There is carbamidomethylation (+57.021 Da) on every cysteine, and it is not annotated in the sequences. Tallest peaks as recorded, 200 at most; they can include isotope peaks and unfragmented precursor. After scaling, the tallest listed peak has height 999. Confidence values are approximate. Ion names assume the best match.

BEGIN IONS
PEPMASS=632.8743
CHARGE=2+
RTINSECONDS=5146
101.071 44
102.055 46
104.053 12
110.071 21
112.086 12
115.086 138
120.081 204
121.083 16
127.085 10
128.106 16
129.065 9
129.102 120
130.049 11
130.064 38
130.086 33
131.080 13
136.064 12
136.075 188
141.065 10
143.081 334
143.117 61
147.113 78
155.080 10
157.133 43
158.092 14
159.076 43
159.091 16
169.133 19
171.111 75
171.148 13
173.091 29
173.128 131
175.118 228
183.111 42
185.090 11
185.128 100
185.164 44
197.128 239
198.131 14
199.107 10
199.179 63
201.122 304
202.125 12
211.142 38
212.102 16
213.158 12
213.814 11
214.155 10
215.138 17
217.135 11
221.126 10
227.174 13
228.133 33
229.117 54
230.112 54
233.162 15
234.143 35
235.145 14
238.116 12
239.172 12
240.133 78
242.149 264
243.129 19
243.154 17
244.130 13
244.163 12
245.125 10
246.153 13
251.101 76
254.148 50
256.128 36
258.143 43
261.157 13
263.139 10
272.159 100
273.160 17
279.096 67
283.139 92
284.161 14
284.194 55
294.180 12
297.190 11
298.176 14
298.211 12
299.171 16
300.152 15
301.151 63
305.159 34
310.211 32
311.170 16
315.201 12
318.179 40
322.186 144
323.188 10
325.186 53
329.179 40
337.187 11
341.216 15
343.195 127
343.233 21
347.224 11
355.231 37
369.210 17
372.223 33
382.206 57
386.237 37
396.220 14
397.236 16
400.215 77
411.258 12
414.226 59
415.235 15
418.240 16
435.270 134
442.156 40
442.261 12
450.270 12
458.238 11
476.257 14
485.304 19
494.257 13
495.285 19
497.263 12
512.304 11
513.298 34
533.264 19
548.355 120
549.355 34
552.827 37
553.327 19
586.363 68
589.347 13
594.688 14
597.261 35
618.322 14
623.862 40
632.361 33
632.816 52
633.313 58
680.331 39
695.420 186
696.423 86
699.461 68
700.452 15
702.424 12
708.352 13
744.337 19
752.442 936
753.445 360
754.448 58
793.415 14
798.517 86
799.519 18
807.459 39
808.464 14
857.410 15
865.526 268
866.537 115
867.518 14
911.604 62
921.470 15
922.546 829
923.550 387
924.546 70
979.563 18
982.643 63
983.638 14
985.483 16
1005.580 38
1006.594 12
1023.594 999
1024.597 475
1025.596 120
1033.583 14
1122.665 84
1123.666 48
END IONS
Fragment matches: y1 +R = 175.118 | y2 +F = 322.186 | y3 +L = 435.270 | y4 +L = 548.355 | y5 +F = 695.420 | y6 +G = 752.442 | y7 +L = 865.526 | y8 +G = 922.546 | y9 +T = 1023.594 | y9^2 = 512.304 | y10 +V = 1122.665 | b2 +AA = 143.081 | b3 +V = 242.149 | b4 +T = 343.195 | b5 +G = 400.215 | b6 +L = 513.298 | y1-17 = 158.092 | y2-17 = 305.159 | y3-17 = 418.240 | y9-18 = 1005.580 | y10-18^2 = 552.827 | b4-18 = 325.186 | b5-18 = 382.206 | b6-18 = 495.285 | a2 = 115.086 | a3 = 214.155 | a4 = 315.201 | a5 = 372.223 | a6 = 485.304 | precursor-18^2 = 623.862 | int. TG-28 = 131.080 | int. TG-18 = 141.065 | int. AV-28 = 143.117 | int. TG = 159.076 | int. AV = 171.111 | int. VT-28 = 173.128 | int. VT-18 = 183.111 | int. LL-28 = 199.179 | int. VT = 201.122 | int. LL = 227.174 | int. GLG = 228.133 | int. FL-28 = 233.162 | int. VTG-18 = 240.133 | int. AVT-18 = 254.148 | int. VTG = 258.143 | int. FL = 261.157 | int. AVT = 272.159 | int. LGF = 318.179 | int. AVTG = 329.179 | immonium R-17 = 112.086 | immonium F = 120.081 | immonium F M+1 = 121.083 | int. VT M+1 = 202.125 | b3 M+1 = 243.154 | int. AVT M+1 = 273.160 | y2 M+1 = 323.188 | y4 M+1 = 549.355 | y10-18^2 M+1 = 553.327 | y5 M+1 = 696.423 | y6 M+1 = 753.445 | y6 M+2 = 754.448 | y7 M+1 = 866.537 | y8 M+1 = 923.550 | y8 M+2 = 924.546 | y9 M+1 = 1024.597 | y9 M+2 = 1025.596 | y10 M+1 = 1123.666
Assignment: AAVTGLGFLLFR
Conf.: firm
PTMs: none
Chemical formula: C61H97N15O14
Calculated monoisotopic mass: 1263.7339 Da
Mass error: +0.1 ppm
Explained intensity: 72%
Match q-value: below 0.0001
Protein's organism: Nasonia vitripennis
Observed mass: 1263.734 Da

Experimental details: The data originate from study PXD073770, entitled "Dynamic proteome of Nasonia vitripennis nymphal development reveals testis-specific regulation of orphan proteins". Sampled organism(s): Nasonia vitripennis. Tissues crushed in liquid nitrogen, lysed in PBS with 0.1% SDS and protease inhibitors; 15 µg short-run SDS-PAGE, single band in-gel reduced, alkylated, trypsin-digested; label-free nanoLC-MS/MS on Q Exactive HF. Cleaved with trypsin. The instrument used was Q Exactive HF.